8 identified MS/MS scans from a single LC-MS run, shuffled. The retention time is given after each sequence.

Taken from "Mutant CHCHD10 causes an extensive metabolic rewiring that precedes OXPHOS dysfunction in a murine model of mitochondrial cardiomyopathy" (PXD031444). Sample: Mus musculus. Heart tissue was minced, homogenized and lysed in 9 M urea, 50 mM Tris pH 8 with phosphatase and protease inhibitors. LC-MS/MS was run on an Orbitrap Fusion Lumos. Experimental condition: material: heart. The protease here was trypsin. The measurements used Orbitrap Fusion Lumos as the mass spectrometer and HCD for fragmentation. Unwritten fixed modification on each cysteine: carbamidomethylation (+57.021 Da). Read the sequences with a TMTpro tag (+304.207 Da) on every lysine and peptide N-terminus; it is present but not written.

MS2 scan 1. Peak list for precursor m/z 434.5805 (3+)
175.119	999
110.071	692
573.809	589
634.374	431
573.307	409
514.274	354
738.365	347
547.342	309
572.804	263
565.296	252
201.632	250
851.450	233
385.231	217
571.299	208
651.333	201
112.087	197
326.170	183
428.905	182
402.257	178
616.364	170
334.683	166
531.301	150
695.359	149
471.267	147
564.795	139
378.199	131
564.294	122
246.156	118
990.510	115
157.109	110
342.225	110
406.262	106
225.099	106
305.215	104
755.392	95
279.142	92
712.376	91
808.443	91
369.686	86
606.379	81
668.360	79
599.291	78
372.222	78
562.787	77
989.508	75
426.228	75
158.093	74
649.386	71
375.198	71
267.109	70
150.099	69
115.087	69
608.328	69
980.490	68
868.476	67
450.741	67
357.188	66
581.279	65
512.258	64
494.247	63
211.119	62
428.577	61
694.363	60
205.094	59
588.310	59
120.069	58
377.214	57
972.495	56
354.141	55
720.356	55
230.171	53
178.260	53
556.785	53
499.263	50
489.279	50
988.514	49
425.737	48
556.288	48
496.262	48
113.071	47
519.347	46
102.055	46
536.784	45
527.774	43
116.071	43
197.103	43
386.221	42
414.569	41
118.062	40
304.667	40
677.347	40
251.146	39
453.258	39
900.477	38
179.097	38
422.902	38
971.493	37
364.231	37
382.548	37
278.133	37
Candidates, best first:
1. ELSHEARR, probability 99%
Peaks accounted for: imm. E (102.055), imm. H (110.071), imm. R-NH3 (112.087), y1-H2O (157.109), y1-NH3 (158.093), y1 (175.119), internal-SH-CO (197.103), y3²⁺ (201.632), internal-SH (225.099), internal-HE (267.109), intact tag (305.215), y5-NH3²⁺ (326.170), y5²⁺ (334.683), internal-SHE (354.141), internal-EAR (357.188), y6-NH3²⁺ (369.686), b4-H2O²⁺ (377.214), y6²⁺ (378.199), y3-NH3 (385.231), b4²⁺ (386.221), y3 (402.257), a1 (406.262), y7-H2O²⁺ (425.737), y7-NH3²⁺ (426.228), prec-H2O³⁺ (428.577), prec-NH3³⁺ (428.905), b5²⁺ (450.741), internal-HEAR (494.247), y4-NH3 (514.274), a2 (519.347), y4 (531.301), b2 (547.342), a3 (606.379), b3-H2O (616.364), b3 (634.374), y5-NH3 (651.333), y5 (668.360), y6-NH3 (738.365), y6 (755.392), y7-NH3 (851.450), y7 (868.476), b5 (900.477)
Retention time: 9.5 min

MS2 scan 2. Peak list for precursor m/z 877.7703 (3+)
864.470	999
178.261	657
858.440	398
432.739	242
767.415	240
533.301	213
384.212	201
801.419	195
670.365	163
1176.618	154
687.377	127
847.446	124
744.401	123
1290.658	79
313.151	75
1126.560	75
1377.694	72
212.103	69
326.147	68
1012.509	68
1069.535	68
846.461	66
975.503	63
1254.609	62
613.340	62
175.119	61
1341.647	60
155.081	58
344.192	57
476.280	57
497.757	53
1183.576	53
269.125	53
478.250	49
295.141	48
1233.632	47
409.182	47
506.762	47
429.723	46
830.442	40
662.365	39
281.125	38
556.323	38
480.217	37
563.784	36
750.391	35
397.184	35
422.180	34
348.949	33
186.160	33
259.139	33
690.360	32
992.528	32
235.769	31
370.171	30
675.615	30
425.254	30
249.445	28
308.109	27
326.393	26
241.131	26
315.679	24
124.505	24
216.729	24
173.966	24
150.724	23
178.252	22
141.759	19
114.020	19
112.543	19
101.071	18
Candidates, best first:
1. GGGGPGGGGPGGGGASGGPSQPPGGGGPGIR, probability 99%
Peaks accounted for: imm. Q (101.071), internal-GP (155.081), y1 (175.119), internal-GGP (212.103), internal-GGGP (269.125), internal-PSQ-H2O (295.141), internal-PSQ (313.151), internal-PGGGG (326.147), internal-GPSQ (370.171), y9²⁺ (384.212), internal-PGGGGA (397.184), y4-NH3 (425.254), y10²⁺ (432.739), b3 (476.280), b4 (533.301), y6 (556.323), y7 (613.340), y8 (670.365), b6 (687.377), b7 (744.401), y9-NH3 (750.391), y9 (767.415), b8 (801.419), a9 (830.442), y10-NH3 (847.446), b9 (858.440), y10 (864.470), y11-NH3 (975.503), y11 (992.528), b11 (1012.509), b12 (1069.535), b13 (1126.560), y13 (1176.618), b14 (1183.576), y14 (1233.632), b15 (1254.609), y15 (1290.658), b16 (1341.647), y16 (1377.694)
Retention time: 23.7 min

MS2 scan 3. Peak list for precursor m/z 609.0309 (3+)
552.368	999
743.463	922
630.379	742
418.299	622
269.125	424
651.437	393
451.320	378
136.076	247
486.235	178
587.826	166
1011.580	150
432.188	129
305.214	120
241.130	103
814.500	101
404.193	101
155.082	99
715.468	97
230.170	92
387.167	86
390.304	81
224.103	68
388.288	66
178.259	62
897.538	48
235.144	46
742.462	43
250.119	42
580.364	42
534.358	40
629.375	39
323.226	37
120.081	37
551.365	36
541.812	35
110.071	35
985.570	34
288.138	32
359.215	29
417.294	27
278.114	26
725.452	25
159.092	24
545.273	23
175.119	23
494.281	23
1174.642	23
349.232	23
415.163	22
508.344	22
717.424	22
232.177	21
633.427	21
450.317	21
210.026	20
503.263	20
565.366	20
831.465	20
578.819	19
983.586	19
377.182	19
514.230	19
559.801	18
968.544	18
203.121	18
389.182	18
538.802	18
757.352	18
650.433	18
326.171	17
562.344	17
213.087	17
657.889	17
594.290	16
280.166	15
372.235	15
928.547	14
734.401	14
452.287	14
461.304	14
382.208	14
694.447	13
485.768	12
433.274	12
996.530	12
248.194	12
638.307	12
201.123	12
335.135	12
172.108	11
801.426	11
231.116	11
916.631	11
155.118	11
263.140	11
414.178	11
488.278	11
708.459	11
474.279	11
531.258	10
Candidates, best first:
1. LPDLPGNYVTK, probability 99%
Peaks accounted for: imm. Y (136.076), internal-PG (155.082), internal-VT (201.123), internal-PD (213.087), internal-YV-CO (235.144), internal-NY-CO (250.119), internal-YV (263.140), internal-PGN (269.125), internal-NY (278.114), intact tag (305.214), internal-PDL (326.171), internal-GNY (335.135), internal-NYV (377.182), internal-LPGN (382.208), a1 (390.304), b1 (418.299), internal-PGNY (432.188), y1 (451.320), internal-PGNYV (531.258), y2-H2O (534.358), y7²⁺ (541.812), y2 (552.368), internal-PDLPGN (594.290), b3 (630.379), y3-H2O (633.427), y3 (651.437), a4 (715.468), b4-H2O (725.452), b4 (743.463), y4 (814.500), b6 (897.538), y5 (928.547), y6-NH3 (968.544), a7 (983.586), y6 (985.570), b7 (1011.580), b8 (1174.642)
Retention time: 70.8 min

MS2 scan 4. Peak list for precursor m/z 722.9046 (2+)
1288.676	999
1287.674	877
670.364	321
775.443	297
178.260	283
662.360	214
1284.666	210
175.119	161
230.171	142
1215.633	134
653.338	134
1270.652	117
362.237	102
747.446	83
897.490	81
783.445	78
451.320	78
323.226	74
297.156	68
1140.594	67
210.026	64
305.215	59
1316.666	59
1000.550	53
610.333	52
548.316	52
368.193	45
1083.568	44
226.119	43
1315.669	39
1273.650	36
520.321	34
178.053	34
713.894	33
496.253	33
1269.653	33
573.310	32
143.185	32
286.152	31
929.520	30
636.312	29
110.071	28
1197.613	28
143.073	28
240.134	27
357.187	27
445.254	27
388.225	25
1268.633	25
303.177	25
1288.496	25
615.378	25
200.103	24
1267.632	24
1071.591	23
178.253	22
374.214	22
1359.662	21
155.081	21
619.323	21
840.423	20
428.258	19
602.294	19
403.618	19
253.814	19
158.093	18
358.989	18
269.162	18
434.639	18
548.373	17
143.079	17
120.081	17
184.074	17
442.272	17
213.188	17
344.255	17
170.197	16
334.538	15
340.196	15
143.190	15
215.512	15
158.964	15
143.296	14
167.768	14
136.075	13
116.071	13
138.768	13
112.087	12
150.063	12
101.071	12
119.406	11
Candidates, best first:
1. GWNLPGAAAQR, probability 99%
Peaks accounted for: imm. Q (101.071), imm. R-NH3 (112.087), y1-NH3 (158.093), y1 (175.119), internal-GAA (200.103), internal-PGA (226.119), y2-NH3 (286.152), internal-PGAA (297.156), y2 (303.177), intact tag (305.215), y3-NH3 (357.187), b1 (362.237), internal-PGAAA (368.193), y3 (374.214), y4 (445.254), internal-PGAAAQ (496.253), a2 (520.321), b2 (548.316), y6 (573.310), y7-NH3 (653.338), b3 (662.360), y7 (670.364), prec-H2O²⁺ (713.894), a4 (747.446), b4 (775.443), y8 (783.445), y9 (897.490), b6 (929.520), b7 (1000.550), b8 (1071.591), y10 (1083.568)
Retention time: 50.2 min

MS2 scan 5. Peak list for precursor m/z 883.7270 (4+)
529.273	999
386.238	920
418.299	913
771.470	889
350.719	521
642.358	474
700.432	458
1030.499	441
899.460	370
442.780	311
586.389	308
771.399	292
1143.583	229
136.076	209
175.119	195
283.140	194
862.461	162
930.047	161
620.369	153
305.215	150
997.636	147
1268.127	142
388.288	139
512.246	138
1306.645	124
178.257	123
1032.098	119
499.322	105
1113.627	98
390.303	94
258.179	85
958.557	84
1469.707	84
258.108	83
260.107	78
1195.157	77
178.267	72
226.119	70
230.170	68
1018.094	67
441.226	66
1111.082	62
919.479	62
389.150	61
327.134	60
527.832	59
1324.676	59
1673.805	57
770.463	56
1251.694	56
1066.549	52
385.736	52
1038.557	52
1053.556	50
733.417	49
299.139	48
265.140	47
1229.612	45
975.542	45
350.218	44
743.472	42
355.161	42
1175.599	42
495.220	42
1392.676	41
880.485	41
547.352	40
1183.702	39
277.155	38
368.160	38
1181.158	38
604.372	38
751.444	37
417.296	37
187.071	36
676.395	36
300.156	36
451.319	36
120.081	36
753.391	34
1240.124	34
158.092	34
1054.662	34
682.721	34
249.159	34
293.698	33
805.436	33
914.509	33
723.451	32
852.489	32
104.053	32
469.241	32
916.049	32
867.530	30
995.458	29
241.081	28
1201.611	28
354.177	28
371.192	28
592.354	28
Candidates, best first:
1. LPANALLGEENKGFYYLMQELPQER, probability 99%
Peaks accounted for: imm. M (104.053), imm. F (120.081), imm. Y (136.076), y1-NH3 (158.092), y1 (175.119), internal-GE (187.071), internal-PQ (226.119), internal-YL-CO (249.159), internal-QE (258.108), internal-MQ (260.107), y4²⁺ (265.140), internal-YL (277.155), internal-PAN (283.140), internal-YY-CO (299.139), internal-LGE (300.156), intact tag (305.215), internal-YY (327.134), internal-PANA (354.177), internal-PQE (355.161), internal-GFY (368.160), internal-QEL (371.192), internal-MQE (389.150), a1 (390.303), b1 (418.299), y7-H2O²⁺ (441.226), y4-NH3 (512.246), y4 (529.273), internal-NK (547.352), b3 (586.389), internal-NKG (604.372), y5 (642.358), internal-ENK (676.395), b4 (700.432), internal-ENKG (733.417), a5 (743.472), internal-NKGF (751.444), y6-H2O (753.391), y6 (771.399), b5 (771.470), internal-EENK (805.436), b6-NH3 (867.530), y7 (899.460), b12²⁺ (930.047), b13²⁺ (958.557), b7 (997.636), y8 (1030.499), b14²⁺ (1032.098), y14²⁺ (1053.556), b8 (1054.662), b15²⁺ (1113.627), y9 (1143.583), b9 (1183.702), b16²⁺ (1195.157), b17²⁺ (1251.694), y18²⁺ (1268.127), y10 (1306.645), y19²⁺ (1324.676), y11 (1469.707), y13 (1673.805)
Retention time: 110.8 min

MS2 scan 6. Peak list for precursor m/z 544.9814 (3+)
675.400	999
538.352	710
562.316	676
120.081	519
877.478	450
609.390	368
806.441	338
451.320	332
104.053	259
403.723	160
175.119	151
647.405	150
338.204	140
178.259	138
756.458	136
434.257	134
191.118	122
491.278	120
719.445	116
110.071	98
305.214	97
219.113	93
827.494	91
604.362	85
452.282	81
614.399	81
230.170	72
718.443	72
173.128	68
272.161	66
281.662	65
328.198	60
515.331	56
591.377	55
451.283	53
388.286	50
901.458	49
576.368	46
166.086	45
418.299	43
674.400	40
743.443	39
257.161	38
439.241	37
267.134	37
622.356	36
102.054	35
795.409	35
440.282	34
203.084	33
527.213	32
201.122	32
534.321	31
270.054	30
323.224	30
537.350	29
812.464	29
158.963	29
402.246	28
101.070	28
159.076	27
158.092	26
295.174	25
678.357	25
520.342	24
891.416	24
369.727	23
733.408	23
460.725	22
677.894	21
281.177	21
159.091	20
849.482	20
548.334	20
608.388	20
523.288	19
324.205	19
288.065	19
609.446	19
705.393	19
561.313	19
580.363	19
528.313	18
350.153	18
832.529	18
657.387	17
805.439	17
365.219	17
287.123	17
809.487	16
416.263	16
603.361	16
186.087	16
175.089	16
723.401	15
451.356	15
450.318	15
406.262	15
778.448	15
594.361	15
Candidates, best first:
1. EQIMAFASK, probability 99%
Peaks accounted for: imm. Q (101.070), imm. E (102.054), imm. M (104.053), imm. F (120.081), internal-AS (159.076), internal-MA-CO (175.089), internal-AF-CO (191.118), internal-MA (203.084), internal-AF (219.113), intact tag (305.214), internal-MAF (350.153), y4-H2O²⁺ (369.727), a1 (406.262), b1 (434.257), y1 (451.320), y2-H2O (520.342), a2 (534.321), y2 (538.352), b2 (562.316), y3-H2O (591.377), y3 (609.390), a3 (647.405), b3-H2O (657.387), b3 (675.400), y4 (756.458), a4 (778.448), b4 (806.441), y5-H2O (809.487), y5 (827.494), a5 (849.482), b5 (877.478)
Retention time: 65.0 min

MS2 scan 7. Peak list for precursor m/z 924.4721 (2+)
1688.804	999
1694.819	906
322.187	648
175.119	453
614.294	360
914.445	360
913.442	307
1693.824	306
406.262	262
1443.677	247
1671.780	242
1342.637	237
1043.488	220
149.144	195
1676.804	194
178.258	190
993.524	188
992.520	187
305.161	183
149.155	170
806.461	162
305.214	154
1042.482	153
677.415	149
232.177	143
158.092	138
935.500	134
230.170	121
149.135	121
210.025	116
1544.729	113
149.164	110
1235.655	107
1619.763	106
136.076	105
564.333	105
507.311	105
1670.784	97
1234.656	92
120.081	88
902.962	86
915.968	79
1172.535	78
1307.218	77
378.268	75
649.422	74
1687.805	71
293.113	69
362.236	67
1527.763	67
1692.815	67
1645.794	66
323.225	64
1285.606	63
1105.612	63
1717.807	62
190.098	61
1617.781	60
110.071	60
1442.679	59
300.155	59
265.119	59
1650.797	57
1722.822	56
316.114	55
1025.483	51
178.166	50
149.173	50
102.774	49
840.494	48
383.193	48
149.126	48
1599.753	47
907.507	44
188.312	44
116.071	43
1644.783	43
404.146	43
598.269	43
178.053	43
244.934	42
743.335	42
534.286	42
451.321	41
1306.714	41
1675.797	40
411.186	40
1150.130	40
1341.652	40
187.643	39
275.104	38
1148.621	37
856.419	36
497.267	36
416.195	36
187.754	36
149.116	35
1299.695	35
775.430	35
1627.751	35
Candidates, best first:
1. TTGLEEGIEYEFR, probability 99%
Peaks accounted for: imm. F (120.081), imm. Y (136.076), y1-NH3 (158.092), y1 (175.119), internal-GLE (300.155), y2-NH3 (305.161), intact tag (305.214), internal-EEG (316.114), y2 (322.187), a1 (378.268), b1 (406.262), b2 (507.311), b3 (564.333), y4 (614.294), a4 (649.422), b4 (677.415), y5 (743.335), b5 (806.461), y6 (856.419), a6 (907.507), y7 (913.442), b6 (935.500), b7 (992.520), b7+i (993.524), y8 (1042.482), b8 (1105.612), b9 (1234.656), b9+i (1235.655), y12 (1442.679)
Retention time: 68.8 min

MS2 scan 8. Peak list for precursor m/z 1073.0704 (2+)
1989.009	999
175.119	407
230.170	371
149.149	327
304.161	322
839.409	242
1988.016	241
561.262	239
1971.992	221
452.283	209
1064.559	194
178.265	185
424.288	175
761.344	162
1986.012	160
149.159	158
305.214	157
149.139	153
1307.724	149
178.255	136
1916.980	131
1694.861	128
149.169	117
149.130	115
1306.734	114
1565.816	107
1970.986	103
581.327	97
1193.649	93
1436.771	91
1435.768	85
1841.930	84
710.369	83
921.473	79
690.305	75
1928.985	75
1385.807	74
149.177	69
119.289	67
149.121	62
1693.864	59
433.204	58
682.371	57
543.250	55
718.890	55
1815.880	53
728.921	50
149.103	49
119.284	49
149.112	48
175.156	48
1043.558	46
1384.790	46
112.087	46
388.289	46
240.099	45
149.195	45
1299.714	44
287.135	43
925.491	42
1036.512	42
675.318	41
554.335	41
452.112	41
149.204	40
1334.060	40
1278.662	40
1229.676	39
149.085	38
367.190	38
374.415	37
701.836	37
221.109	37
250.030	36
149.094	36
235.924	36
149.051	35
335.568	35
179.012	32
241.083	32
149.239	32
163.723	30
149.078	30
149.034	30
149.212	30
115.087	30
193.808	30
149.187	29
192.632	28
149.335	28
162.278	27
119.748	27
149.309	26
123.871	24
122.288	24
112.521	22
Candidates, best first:
1. FEEEIKAEQEER, probability 99%
Peaks accounted for: imm. R-NH3 (112.087), y1 (175.119), y2-NH3 (287.135), y2 (304.161), intact tag (305.214), a1 (424.288), y3 (433.204), b1 (452.283), y4-H2O (543.250), y4 (561.262), b2 (581.327), a3 (682.371), y5 (690.305), b3 (710.369), y6 (761.344), b4 (839.409), prec-NH3²⁺ (1064.559), y7 (1193.649), y8 (1306.734), b6 (1384.790), y9 (1435.768), y9+i (1436.771), y11 (1693.864)
Retention time: 47.4 min